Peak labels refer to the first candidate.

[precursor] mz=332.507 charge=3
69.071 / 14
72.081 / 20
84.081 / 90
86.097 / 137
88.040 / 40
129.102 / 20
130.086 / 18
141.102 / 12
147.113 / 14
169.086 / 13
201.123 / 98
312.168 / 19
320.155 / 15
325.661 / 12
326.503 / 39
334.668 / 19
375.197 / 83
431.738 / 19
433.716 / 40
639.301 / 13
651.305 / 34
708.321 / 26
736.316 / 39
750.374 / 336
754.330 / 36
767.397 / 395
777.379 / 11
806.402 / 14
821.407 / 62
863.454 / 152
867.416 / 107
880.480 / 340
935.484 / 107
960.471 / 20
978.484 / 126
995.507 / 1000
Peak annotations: p (995.507); y6 (767.397); y7 (880.480); y6-17 (750.374); y7-17 (863.454); Imm-L/I (86.097); a2 (201.123); Imm-K-17 (84.081); y6-18^2 (375.197); a1 (88.040); p-18^3 (326.503); b6 (736.316); y5-17 (651.305); a6 (708.321); Imm-V (72.081); y1-18 (129.102); y7-18^2 (431.738); y5^2 (334.668); y1-17 (130.086); y1 (147.113); y5-18^2 (325.661)
Sequences that fit:
* DIVELQLK with a calcium ion in place of two protons (+37.947 Da); the site is not settled: 0.90
Measured neutral mass: 994.499 Da

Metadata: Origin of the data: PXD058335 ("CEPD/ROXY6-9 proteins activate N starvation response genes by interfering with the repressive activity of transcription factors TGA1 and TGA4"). Species sampled: Arabidopsis thaliana. Sample details: strain: Col-0; material: root; treatment: biotin 150 µM, 1 h; extract: streptavidin pull-down of biotinylated proteins. Cleavage enzyme: trypsin. The instrument in this experiment was Q Exactive HF. Processing: isotope clusters collapsed and converted to charge 1; other peaks left as measured.